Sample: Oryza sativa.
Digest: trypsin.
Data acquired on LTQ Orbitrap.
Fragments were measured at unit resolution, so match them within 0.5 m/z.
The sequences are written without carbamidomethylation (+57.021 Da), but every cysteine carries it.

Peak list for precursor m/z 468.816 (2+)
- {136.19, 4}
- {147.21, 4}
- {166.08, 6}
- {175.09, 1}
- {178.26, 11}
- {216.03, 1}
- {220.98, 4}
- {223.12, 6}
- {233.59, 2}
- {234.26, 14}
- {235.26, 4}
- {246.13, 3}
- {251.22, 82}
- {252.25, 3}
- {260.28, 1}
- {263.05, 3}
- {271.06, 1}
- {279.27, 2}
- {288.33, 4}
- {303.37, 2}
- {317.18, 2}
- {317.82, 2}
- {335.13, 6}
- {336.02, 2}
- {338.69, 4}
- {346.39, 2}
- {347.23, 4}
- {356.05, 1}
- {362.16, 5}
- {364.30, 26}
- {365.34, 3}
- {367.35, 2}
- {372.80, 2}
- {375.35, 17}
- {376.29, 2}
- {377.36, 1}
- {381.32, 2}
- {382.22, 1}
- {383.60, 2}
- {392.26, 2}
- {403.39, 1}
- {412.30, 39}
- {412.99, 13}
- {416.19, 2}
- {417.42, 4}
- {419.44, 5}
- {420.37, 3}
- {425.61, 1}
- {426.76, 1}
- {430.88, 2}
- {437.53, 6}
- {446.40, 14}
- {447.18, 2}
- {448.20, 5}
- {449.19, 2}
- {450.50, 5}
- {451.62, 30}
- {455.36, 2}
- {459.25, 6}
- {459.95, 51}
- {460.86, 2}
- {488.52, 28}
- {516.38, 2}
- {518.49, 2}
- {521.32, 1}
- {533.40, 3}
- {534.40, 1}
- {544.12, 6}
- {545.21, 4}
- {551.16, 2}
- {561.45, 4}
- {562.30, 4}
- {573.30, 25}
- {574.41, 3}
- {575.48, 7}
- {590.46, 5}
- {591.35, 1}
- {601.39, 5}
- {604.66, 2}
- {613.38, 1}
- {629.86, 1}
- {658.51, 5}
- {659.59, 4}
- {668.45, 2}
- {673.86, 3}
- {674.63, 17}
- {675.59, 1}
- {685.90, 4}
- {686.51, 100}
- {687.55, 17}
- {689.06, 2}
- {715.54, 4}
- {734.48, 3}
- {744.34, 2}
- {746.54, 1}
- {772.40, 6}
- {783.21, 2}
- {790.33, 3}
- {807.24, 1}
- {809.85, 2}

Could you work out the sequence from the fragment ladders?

The precursor m/z of 468.816 at charge 2+ translates to a neutral mass of 935.617 Da.

y ions read from the C-terminal end; the starting point is water plus a proton (19.018):
y1 147.21: +128.19 = K/Q
y2 246.13: +98.92 = V
y3 347.23: +101.10 = T
y5 573.30: +226.07 = perhaps E + P, or L/I + L/I (order unknown)
y6 686.51: +113.21 = L/I
Final y -> MH+: 250.11 = perhaps H + L/I, or S + Y (order unknown)

The b series is read from the N-terminus and starts from a proton (1.007):
b2 251.22: +250.21 = perhaps H + L/I, or S + Y (order unknown)
b3 364.30: +113.08 = L/I
b5 590.46: +226.16 = perhaps E + P, or L/I + L/I (order unknown)
Step from the final b ion to the whole peptide (MH+ - H2O): 328.15 = an unread stretch

These singly charged ions give only part of the sequence: [gap 250.21]L[gap 226.16]TV(K/Q). L stands for leucine or isoleucine, which have the same mass.

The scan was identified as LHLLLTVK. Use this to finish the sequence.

250.21: LH, 250.143 by calculation
226.16: LL, 226.168 by calculation
Total: 935.617 Da calculated, 935.617 Da from the precursor.

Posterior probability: 99%
Fragment matches:
147.21	y1
246.13	y2
347.23	y3
573.30	y5
686.51	y6
412.30	y7^2+
251.22	b2
364.30	b3
590.46	b5
223.12	a2
459.95	precursor-H2O^2+
365.34	b3 isotope
574.41	y5 isotope
591.35	b5 isotope
687.55	y6 isotope